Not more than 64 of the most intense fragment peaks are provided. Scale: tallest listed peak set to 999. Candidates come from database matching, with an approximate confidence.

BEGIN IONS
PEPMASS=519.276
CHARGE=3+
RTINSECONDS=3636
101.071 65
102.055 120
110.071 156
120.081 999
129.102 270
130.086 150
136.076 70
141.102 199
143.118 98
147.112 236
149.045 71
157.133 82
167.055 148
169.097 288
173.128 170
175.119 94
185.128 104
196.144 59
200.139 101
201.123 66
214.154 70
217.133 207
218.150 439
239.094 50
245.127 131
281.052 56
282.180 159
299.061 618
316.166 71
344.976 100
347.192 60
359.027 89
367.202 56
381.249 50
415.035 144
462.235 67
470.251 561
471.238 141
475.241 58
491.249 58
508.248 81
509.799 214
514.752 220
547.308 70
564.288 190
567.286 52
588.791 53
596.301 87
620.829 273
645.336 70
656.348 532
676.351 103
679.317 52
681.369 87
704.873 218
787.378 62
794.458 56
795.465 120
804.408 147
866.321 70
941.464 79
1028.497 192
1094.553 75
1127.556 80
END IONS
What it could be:
- FPALVSHQESLEAK (prob. 0.99)
Modified residues: none
Share of listed intensity explained: 69%
Backbone bonds with an ion: 12 of 13
Order not shown by the fragments: S10-L11
Matched peaks: 147.112 -> y(1) +K | 218.150 -> y(2) +A | 347.192 -> y(3) +E | 547.308 -> y(5) +SL | 676.351 -> y(6) +E | 804.408 -> y(7) +Q | 941.464 -> y(8) +H | 471.238 -> y(8)++ | 1028.497 -> y(9) +S | 514.752 -> y(9)++ | 1127.556 -> y(10) +V | 564.288 -> y(10)++ | 620.829 -> y(11)++ +L | 656.348 -> y(12)++ +A | 704.873 -> y(13)++ +P | 470.251 -> y(13)+++ | 245.127 -> b(2) +FP | 316.166 -> b(3) +A | 129.102 -> y(1)-H2O | 130.086 -> y(1)-NH3 | 200.139 -> y(2)-H2O | 201.123 -> y(2)-NH3 | 787.378 -> y(7)-NH3 | 462.235 -> y(8)-H2O++ | 217.133 -> a(2) | 141.102 -> int. PA-CO | 157.133 -> int. AL-CO | 169.097 -> int. PA | 185.128 -> int. AL | 282.180 -> int. PAL | 381.249 -> int. PALV | 101.071 -> Q immonium | 102.055 -> E immonium | 110.071 -> H immonium | 120.081 -> F immonium

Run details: The origin of the sample is Marchantia polymorpha. Experimental condition: run type: fraction series; material: thallus with rhizoids; pooled conditions: Tak-1, Tak-2, Mpfer-1, Mpmri-1; extract: strong cation exchange fractionation; fraction: SCX fraction 8. Enzyme: trypsin. The measurements used Q Exactive Plus as the mass spectrometer and HCD for fragmentation.